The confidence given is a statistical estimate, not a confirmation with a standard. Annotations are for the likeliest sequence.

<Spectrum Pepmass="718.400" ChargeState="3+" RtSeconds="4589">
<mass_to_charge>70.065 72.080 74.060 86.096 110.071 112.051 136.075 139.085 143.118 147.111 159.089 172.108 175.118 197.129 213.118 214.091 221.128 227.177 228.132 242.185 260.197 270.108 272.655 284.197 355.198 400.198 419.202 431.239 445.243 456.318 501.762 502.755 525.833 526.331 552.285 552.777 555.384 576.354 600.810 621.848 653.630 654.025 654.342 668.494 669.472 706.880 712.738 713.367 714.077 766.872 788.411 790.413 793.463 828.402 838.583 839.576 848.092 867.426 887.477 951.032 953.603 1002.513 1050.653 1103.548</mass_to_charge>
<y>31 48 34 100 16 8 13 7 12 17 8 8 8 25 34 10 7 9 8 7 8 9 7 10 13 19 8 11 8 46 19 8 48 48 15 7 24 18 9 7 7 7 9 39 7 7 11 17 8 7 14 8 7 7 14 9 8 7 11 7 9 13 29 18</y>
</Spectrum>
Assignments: 147.111 y1, 74.060 y1^2, 260.197 y2, 456.318 y4, 555.384 y5, 838.583 y8, 953.603 y9, 1050.653 y10, 525.833 y10^2, 576.354 y11^2, 400.198 b3, 788.411 b7, 887.477 b8, 1002.513 b9, 501.762 b9^2, 1103.548 b10, 552.285 b10^2, 600.810 b11^2, 242.185 y2-H2O, 712.738 parent-NH3^3, 197.129 internal-VP, 227.177 internal-LL, 270.108 internal-PDG, 284.197 internal-GLL, 70.065 Imm-P, 72.080 Imm-V, 86.096 Imm-L/I, 110.071 Imm-H, 136.075 Imm-Y, 526.331 y10^2 13C
Rank 1: YVHIGFAVDTPDGLLVPVIK, very strong, 99%
Modified residues: none
Matched intensity: 67%
Order not fixed by the main ion series: Y1-H3, I4-A7, G13-L15, P17-V18

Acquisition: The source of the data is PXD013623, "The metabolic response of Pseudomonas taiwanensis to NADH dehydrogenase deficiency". The sample analysed here came from Pseudomonas taiwanensis. Sample details: strain: VLB120; material: cells. The enzyme used for digestion was trypsin. These spectra were measured on 6550 iFunnel Q-TOF LC/MS.